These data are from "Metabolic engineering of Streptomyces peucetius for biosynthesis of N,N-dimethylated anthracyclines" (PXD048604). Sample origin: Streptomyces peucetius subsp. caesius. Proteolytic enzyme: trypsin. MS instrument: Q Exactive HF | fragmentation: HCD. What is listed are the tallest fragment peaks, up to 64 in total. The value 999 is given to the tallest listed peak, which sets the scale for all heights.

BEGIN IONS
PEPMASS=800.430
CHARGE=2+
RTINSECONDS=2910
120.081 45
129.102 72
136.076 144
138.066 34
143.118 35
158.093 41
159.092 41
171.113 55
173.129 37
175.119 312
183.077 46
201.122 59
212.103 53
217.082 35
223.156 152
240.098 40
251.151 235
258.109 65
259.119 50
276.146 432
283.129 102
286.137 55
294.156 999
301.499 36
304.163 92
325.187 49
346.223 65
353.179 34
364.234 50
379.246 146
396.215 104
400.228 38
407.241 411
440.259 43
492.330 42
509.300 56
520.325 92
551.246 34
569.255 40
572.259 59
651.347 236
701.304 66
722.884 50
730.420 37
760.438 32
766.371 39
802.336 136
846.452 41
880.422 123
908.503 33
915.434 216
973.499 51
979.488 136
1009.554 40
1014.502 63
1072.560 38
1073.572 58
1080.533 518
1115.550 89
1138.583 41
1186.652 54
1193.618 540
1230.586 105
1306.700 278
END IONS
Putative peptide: GVHIITVNDYLAER - tentative, 50%; GVHLITVNDYLAER - tentative, 50%
Leucine and isoleucine cannot be told apart here.
Observed mass: 1598.845 Da
Ions assigned (first sequence): {"129.102": "a2", "136.076": "imm. Y", "158.093": "y1-17", "173.129": "internal-TV-28", "175.119": "y1", "201.122": "internal-TV", "223.156": "internal-HI-28", "251.151": "internal-HI", "276.146": "b3-18", "294.156": "b3", "304.163": "y2", "364.234": "internal-HII", "379.246": "a4", "407.241": "b4", "492.330": "a5", "520.325": "b5", "651.347": "y5", "766.371": "y6", "880.422": "y7", "979.488": "y8", "1080.533": "y9", "1193.618": "y10", "1306.700": "y11"}